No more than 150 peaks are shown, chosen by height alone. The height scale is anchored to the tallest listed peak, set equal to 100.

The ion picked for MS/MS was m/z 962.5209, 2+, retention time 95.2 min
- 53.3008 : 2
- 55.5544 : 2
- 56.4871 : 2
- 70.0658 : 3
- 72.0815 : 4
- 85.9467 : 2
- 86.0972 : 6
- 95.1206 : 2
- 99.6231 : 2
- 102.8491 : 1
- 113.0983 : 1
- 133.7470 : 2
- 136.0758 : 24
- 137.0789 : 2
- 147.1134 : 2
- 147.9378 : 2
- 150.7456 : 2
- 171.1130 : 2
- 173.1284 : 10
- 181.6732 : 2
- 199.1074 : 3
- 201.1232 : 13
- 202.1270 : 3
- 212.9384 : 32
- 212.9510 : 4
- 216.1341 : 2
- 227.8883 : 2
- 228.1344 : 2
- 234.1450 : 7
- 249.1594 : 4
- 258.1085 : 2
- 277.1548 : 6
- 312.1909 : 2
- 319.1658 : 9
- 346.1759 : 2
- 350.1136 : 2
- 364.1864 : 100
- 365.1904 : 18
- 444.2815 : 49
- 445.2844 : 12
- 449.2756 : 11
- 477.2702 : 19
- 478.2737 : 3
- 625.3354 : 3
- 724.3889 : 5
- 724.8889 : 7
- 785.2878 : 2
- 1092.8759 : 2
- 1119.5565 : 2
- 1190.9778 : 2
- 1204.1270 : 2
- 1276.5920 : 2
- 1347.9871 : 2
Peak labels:
- 147.1134: y1 +K
- 234.1450: y2 +S
- 444.2815: y4 +PI
- 625.3354: y11++
- 724.3889: y13++ +PT
- 201.1232: b2 +SI
- 364.1864: b3 +Y
- 477.2702: b4 +L
- 216.1341: y2-H2O
- 346.1759: b3-H2O
- 173.1284: a2
- 449.2756: a4
- 171.1130: int PT-CO
- 199.1074: int PT
- 249.1594: int IY-CO
- 277.1548: int IY
- 312.1909: int LPT
- 365.1904: int NHI
- 70.0658: Imm-P
- 86.0972: Imm-L/I
- 136.0758: Imm-Y
- 137.0789: Imm-Y 13C
- 202.1270: b2 13C
- 445.2844: y4 13C
- 478.2737: b4 13C
- 724.8889: y13++ 13C
Best match: SIYLPTPTWGNHIPISK (probable)
Formula: C91H138N22O24
Monoisotopic mass: 1923.0254 Da
Explained intensity: 78%
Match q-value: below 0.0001
Neutral mass: 1923.027 Da

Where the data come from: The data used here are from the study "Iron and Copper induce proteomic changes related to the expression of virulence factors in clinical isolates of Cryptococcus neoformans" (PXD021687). Taxon: Cryptococcus neoformans VNI. The peptides come from proteins digested with trypsin. The measurements were made on Q Exactive HF.